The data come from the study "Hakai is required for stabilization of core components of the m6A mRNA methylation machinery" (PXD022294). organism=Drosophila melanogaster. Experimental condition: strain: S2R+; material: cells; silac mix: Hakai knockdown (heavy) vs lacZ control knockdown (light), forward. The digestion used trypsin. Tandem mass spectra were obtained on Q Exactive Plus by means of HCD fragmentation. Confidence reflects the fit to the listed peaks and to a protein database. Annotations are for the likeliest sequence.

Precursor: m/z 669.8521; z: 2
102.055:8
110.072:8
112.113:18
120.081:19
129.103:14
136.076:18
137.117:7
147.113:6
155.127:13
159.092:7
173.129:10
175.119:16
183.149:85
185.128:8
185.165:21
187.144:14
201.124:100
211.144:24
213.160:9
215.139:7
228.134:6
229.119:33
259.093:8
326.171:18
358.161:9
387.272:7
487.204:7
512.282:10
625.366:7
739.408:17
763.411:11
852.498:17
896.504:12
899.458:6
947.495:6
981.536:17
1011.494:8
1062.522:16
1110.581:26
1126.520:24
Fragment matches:
155.13	y1
512.28	y4
625.37	y5
739.41	y6
852.50	y7
981.54	y8
1110.58	y9
229.12	b2
358.16	b3
487.20	b4
137.12	y1-H2O
201.12	a2
102.06	imm. E
Sequence: DIEELNLDEIK[Label:13C(6)15N(2)]
Posterior probability: 99%
Mods: a heavy SILAC label on K11; Molecular formula: C51[13C]6H95N11[15N]2O23; Theoretical neutral mass: 1337.6806 Da; Matched intensity: 40%; Bonds covered: 7 of 10; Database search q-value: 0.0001; Protein match: UDP-N-acetylglucosamine diphosphorylase (mmy, Q8IGT8); Organism: Drosophila melanogaster; Measured neutral mass: 1337.690 Da; Order not fixed by the main ion series: D1-I2, D8-I10